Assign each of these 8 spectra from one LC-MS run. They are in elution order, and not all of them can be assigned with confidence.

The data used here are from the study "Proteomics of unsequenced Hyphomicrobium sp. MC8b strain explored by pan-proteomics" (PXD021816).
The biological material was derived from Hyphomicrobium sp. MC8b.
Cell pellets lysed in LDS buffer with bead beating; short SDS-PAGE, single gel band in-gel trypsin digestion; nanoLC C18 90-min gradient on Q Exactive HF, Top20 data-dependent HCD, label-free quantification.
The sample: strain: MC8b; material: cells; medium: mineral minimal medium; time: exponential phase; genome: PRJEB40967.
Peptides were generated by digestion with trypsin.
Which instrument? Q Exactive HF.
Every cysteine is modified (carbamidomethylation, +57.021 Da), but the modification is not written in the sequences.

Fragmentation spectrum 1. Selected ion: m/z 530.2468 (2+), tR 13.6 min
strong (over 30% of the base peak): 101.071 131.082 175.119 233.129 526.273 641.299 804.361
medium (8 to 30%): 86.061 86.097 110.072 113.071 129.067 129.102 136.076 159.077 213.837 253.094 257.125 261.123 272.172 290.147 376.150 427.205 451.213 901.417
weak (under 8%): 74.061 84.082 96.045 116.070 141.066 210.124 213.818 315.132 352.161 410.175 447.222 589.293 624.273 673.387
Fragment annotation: none
Peptide: unknown

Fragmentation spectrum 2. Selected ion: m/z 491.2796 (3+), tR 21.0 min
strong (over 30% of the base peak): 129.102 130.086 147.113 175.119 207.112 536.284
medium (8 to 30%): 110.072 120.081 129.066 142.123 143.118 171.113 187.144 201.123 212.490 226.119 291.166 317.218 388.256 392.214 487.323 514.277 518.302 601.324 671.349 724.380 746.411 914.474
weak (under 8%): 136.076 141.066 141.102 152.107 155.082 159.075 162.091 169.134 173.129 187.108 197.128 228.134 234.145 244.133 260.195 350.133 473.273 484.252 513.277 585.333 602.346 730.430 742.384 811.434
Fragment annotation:
y1	147.113
y2	260.195
y3	317.218
y4	388.256
y5	487.323
y6	602.346
b2	129.066
b5	514.277
b7	742.384
y1-H2O	129.102
y1-NH3	130.086
b7-H2O	724.380
b9-H2O++	484.252
internal VAG	228.134
internal QRID	513.277
Peptide: AGTQRIDKDVAGLK
Est. probability: 99%
Modified residues: none | Elemental formula: C62H110N20O21 | Monoisotopic mass: 1470.8154 Da | Mass error: +1.0 ppm | Residues whose order the peaks leave open: A1-G2, T3-R5, I6-D7

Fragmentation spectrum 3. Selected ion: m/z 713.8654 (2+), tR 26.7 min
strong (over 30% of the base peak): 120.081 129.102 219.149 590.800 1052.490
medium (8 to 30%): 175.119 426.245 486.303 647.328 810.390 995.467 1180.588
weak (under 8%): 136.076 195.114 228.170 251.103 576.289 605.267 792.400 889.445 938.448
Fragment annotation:
y1	175.119
y4	576.289
y5	647.328
y6	810.390
y7	938.448
y8	995.467
y9	1052.490
y10	1180.588
y10++	590.800
a2	219.149
internal VK	228.170
imm. F	120.081
imm. Y	136.076
Peptide: FVKGGQYAQLCR
Est. probability: 99%
Modified residues: only the fixed ones | Elemental formula: C63H99N19O17S | Monoisotopic mass: 1425.7187 Da | Mass error: -1.7 ppm | Residues whose order the peaks leave open: F1-V2, Q9-C11

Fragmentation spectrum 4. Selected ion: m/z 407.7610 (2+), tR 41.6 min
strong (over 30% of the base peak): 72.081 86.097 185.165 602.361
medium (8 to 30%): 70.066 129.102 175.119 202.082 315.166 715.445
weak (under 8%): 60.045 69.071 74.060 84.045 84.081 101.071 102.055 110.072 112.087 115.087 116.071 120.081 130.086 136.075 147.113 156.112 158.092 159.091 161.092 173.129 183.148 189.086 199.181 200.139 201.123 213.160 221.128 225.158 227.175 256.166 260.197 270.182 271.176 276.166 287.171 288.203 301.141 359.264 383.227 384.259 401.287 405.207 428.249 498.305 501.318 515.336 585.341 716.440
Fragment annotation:
y1	175.119
y2	288.203
y6	602.361
y7	715.445
b2	213.160
b3	270.182
y1-NH3	158.092
y2-NH3	271.176
y6-NH3	585.341
a2	185.165
internal VT-CO	173.129
internal VT	201.123
internal GGVT	315.166
imm. V	72.081
imm. T	74.060
imm. L/I	86.097
imm. R-NH3	112.087
Peptide: VLGGVTIR
Est. probability: 50%

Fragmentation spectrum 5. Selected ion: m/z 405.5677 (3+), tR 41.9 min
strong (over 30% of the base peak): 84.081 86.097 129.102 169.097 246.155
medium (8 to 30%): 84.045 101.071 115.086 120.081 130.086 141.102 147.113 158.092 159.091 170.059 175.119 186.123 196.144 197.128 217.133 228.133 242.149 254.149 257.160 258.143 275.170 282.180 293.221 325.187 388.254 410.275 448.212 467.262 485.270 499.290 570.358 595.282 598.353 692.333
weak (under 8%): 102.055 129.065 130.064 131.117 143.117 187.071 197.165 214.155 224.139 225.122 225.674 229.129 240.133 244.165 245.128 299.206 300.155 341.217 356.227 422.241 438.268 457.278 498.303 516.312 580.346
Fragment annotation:
y1	175.119
y2	246.155
y4	448.212
y5	595.282
y6	692.333
b4	410.275
b9++	485.270
y1-NH3	158.092
y2-NH3	229.129
b4-NH3++	197.128
internal PAI	282.180
imm. K-NH3	84.081
imm. L/I	86.097
imm. F	120.081
Peptide: IKPAIPFSDAR
Est. probability: 90%
Modified residues: none | Elemental formula: C56H91N15O15 | Monoisotopic mass: 1213.6819 Da | Mass error: -0.5 ppm | Residues whose order the peaks leave open: I1-A4, S8-D9
Another precursor seems to contribute: KGIGELVQLQK, charge 3, m/z 404.92; its peaks: y1 147.113, b2 186.123, y2 275.170, b3 299.206, b4 356.227, y3 388.254, y4 516.312, b6 598.353

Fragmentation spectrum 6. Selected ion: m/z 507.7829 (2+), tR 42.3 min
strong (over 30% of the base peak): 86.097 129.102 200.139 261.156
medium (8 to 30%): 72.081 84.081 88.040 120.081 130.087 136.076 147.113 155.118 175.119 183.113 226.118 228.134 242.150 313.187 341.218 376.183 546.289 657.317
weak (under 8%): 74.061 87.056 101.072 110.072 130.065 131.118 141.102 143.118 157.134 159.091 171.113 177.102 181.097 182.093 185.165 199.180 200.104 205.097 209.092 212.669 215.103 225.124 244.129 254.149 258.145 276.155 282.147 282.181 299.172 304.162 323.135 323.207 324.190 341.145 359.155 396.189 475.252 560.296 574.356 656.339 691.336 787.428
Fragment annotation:
y1	175.119
y2	304.162
y4	546.289
y6	787.428
b2	228.134
b3	341.218
y5-H2O	656.339
y5-NH3	657.317
b3-H2O	323.207
b3-NH3	324.190
a1	87.056
a2	200.139
imm. L/I	86.097
imm. Q	101.072
Peptide: NIIQELER
Est. probability: 50%

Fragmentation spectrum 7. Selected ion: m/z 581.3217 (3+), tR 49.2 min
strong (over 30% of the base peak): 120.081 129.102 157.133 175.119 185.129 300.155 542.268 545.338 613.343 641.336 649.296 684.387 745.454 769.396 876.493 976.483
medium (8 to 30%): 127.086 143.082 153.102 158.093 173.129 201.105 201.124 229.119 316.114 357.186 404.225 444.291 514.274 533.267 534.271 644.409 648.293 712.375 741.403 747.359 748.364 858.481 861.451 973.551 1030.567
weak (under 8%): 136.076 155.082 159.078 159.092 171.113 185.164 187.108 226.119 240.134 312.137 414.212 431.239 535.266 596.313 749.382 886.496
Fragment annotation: none
Peptide: unknown
Some peaks fit a peptide that may have been co-isolated: AIDLVDEAASR, charge 2, m/z 580.30; its peaks: y1 175.119, b2 185.129, b3 300.155, y4 404.225, y5 533.267, y6 648.293, y7 747.359

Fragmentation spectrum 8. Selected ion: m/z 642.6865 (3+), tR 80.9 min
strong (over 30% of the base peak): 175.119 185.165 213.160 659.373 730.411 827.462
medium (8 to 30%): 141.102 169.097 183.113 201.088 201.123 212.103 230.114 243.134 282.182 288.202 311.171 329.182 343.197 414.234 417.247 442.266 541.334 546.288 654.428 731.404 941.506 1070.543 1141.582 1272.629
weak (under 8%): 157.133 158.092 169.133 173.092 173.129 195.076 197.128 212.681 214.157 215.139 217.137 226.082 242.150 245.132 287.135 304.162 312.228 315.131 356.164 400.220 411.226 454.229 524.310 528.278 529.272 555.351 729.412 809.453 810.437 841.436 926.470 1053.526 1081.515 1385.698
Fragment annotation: none
Peptide: unknown